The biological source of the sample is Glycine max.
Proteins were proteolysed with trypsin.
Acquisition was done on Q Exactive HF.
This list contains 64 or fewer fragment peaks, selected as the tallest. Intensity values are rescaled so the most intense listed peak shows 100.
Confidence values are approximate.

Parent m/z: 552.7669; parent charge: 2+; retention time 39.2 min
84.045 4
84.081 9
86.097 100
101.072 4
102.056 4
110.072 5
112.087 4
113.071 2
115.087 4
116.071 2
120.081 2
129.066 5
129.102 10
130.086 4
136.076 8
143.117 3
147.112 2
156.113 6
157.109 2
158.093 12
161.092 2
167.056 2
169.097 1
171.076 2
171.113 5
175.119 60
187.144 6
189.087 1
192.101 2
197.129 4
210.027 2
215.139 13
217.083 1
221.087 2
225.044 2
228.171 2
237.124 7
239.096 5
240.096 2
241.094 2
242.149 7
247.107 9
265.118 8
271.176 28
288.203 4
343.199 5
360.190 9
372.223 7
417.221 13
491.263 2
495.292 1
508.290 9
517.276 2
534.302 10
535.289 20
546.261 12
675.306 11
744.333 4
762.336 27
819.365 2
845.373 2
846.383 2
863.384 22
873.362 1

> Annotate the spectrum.
175.119,y(1) +R
417.221,y(4) +GAN
546.261,y(5) +E
675.306,y(6) +E
762.336,y(7) +S
863.384,y(8) +T
129.066,b(2) +AG
242.149,b(3) +L
343.199,b(4) +T
157.109,y(1)-H2O
158.093,y(1)-NH3
265.118,y(5)-NH3(2+)
744.333,y(7)-H2O
845.373,y(8)-H2O
101.072,a(2)
143.117,internal GL-CO
161.092,internal TS-CO
171.076,internal TS-H2O
171.113,internal GL
187.144,internal LT-CO
189.087,internal TS
197.129,internal LT-H2O
215.139,internal LT
217.083,internal SE
84.045,E-H2O immonium
86.097,L/I immonium
102.056,E immonium
112.087,R-NH3 immonium
846.383,y(8)-H2O iso1

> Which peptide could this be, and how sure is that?
  AGLTSEEGANR, 99%

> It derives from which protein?
Plasma membrane ATPase (LOC100791692, I1M9S1), residues 33 to 43.

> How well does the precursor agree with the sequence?
Calc. m/z 552.7676, error -1.3 ppm.

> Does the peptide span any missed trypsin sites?
The peptide contains none.